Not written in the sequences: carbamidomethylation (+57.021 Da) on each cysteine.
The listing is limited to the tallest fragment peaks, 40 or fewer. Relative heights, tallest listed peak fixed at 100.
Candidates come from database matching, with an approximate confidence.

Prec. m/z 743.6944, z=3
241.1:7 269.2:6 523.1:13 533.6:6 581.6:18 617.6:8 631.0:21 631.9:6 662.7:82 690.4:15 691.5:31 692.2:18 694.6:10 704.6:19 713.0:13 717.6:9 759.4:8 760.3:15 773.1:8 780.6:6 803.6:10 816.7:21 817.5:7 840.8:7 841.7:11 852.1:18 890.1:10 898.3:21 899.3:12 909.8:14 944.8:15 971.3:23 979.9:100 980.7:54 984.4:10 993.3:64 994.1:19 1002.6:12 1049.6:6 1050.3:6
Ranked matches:
- (ac)-DSPANASHSLYPPRENYIR 70%
Precursor neutral mass: 2228.061 Da
Fragment matches: y5 at 694.6, y8++ +PPR at 523.1, y11++ +SLY at 704.6, y12++ +H at 773.1, y13++ +S at 816.7, y14++ +A at 852.1, y16++ +AN at 944.8, y17++ +P at 993.3, y17+++ at 662.7, y18+++ +S at 691.5, b13++ at 690.4, b16++ +REN at 890.1, b17++ +Y at 971.3, b14-H2O++ at 759.4

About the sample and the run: The sample comes from Arabidopsis thaliana. Cleavage enzyme: trypsin. Mass spectrometer used: LTQ Orbitrap Velos. Expect fragment mass errors of up to 0.5 m/z.